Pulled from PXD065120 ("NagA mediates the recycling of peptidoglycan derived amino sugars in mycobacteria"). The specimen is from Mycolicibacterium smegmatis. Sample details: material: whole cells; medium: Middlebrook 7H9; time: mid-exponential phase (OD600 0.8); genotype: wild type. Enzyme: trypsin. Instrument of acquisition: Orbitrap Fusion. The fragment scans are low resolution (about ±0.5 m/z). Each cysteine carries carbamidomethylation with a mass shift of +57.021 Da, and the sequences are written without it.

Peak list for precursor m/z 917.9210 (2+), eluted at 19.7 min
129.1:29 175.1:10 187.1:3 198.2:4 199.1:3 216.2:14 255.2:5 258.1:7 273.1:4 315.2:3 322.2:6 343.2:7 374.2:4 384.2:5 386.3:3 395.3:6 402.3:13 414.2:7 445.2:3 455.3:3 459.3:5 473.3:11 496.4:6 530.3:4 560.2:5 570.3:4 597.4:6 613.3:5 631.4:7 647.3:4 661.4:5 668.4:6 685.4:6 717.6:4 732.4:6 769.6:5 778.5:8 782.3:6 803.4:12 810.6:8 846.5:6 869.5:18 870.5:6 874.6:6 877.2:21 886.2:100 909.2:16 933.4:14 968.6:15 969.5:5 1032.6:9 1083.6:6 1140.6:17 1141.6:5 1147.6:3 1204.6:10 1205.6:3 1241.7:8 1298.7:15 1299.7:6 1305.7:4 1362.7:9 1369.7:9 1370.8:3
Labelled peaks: [(175.1, "y1"), (322.2, "y2"), (459.3, "y3"), (560.2, "y4"), (661.4, "y5"), (732.4, "y6"), (846.5, "y7"), (933.4, "y8"), (1032.6, "y9"), (1147.6, "y10"), (1204.6, "y11"), (1305.7, "y12"), (1362.7, "y13"), (717.6, "y14++"), (810.6, "y16++"), (216.2, "b2"), (273.1, "b3"), (402.3, "b4"), (473.3, "b5"), (530.3, "b6"), (631.4, "b7"), (803.4, "b9"), (198.2, "b2-H2O"), (255.2, "b3-H2O"), (384.2, "b4-H2O"), (455.3, "b5-H2O"), (613.3, "b7-H2O"), (374.2, "a4"), (909.2, "precursor-H2O++"), (1205.6, "y11 iso1")]
Putative peptide: SKGEAGTGDVSNATTHM[Oxidation]R
Confidence: firm, 99%
PTMs: oxidation on M17 | Precursor error: -0.1 ppm | Cleavages seen: 16 of 17 | Species: Mycolicibacterium smegmatis | Precursor neutral mass: 1833.827 Da | Order not shown by the fragments: S1-K2